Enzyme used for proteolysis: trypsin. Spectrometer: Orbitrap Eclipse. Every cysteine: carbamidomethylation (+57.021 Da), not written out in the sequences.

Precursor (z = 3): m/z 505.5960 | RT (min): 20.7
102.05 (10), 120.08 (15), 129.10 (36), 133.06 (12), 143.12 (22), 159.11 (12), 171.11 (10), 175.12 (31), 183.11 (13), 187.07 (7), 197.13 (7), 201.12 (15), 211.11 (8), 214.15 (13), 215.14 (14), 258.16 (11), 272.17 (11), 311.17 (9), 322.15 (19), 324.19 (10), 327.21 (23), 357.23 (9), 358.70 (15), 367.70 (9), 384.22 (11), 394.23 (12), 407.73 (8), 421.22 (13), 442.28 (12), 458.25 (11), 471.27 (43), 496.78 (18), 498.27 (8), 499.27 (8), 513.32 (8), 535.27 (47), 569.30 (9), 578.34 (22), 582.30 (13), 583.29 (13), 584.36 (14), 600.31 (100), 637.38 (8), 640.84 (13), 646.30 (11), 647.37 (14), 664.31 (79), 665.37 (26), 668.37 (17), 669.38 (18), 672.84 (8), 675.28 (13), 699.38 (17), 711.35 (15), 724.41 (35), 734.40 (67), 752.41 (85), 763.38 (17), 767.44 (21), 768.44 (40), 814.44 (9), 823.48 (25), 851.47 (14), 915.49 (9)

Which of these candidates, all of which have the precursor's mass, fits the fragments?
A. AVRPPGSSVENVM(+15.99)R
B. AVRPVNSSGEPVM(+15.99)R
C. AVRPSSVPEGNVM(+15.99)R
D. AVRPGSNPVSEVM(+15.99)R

Option: A; peptide: AVRPPGSSVENVM(+15.99)R. Compare the matched b and y ions: 13 for A, 8 for B, 7 for C and 6 for D.

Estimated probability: 99%
Marked peaks: 175.12 -> y1+, 322.15 -> y2+, 421.22 -> y3+, 535.27 -> y4+, 664.31 -> y5+, 763.38 -> y6+, 672.84 -> y12++, 171.11 -> b2+, 327.21 -> b3+, 578.34 -> b6+, 665.37 -> b7+, 752.41 -> b8+, 851.47 -> b9+, 258.16 -> y2-CH4SO+, 357.23 -> y3-CH4SO+, 471.27 -> y4-CH4SO+, 600.31 -> y5-CH4SO+, 646.30 -> y5-H2O+, 699.38 -> y6-CH4SO+, 640.84 -> y12-CH4SO++, 647.37 -> b7-H2O+, 324.19 -> b7-H2O++, 734.40 -> b8-H2O+, 367.70 -> b8-H2O++, 143.12 -> a2+, 637.38 -> a7+, 724.41 -> a8+, 823.48 -> a9+, 102.05 -> immonium E
Further peaks fit a co-eluting peptide: IKVVAPPER/2 at m/z 504.81, with 498.27 -> y4+, 569.30 -> y5+, 668.37 -> y6+, 767.44 -> y7+